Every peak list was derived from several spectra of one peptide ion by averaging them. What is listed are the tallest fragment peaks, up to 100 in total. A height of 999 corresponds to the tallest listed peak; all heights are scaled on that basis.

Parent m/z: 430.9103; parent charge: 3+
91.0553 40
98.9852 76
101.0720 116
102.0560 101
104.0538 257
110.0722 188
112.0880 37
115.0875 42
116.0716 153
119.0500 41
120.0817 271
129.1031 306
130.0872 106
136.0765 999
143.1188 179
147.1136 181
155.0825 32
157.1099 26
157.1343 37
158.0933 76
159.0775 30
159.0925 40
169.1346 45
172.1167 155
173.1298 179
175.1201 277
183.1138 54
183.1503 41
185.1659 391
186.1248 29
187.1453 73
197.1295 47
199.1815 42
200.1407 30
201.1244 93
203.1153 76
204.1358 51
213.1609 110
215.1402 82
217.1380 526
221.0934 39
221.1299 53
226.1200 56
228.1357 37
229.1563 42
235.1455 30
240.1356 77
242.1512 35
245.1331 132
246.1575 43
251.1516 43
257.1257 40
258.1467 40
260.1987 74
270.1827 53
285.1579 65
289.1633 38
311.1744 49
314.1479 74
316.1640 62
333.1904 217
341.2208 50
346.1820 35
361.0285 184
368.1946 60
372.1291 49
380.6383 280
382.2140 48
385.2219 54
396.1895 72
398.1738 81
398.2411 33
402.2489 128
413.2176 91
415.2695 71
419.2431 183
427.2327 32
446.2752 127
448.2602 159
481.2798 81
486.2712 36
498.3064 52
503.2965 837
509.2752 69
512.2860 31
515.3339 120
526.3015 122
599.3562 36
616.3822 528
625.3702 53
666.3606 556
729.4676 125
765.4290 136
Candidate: VIGAGQVYGLSAR
Assignment confidence: 99%
Modified residues: none; Cleavages seen: 11 of 12; From protein: Glucans biosynthesis protein G (mdoG, P33136); Position in protein: 159-171; Protein's organism: Escherichia coli; Order not fixed by the main ion series: V1-I2
Interpreted peaks:
101.07 → Q immonium
112.09 → R-NH3 immonium
136.08 → Y immonium
157.11 → y1-H2O+
158.09 → y1-NH3+
175.12 → y1+
185.17 → a2+
213.16 → b2+
240.14 → int GLS-H2O
242.15 → int IGA
246.16 → y2+
257.13 → int AGQ
258.15 → int GLS
270.18 → b3+
285.16 → int GQV
314.15 → int GAGQ
316.16 → y3-NH3+
333.19 → y3+
341.22 → b4+
398.24 → b5+
446.28 → y4+
486.27 → y5-NH3+
498.31 → a6+
503.30 → y5+
509.28 → b6-NH3+
526.30 → b6+
625.37 → b7+
666.36 → y6+
765.43 → y7+

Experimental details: Organism of origin: Escherichia coli. The technique used to fragment the peptides was HCD.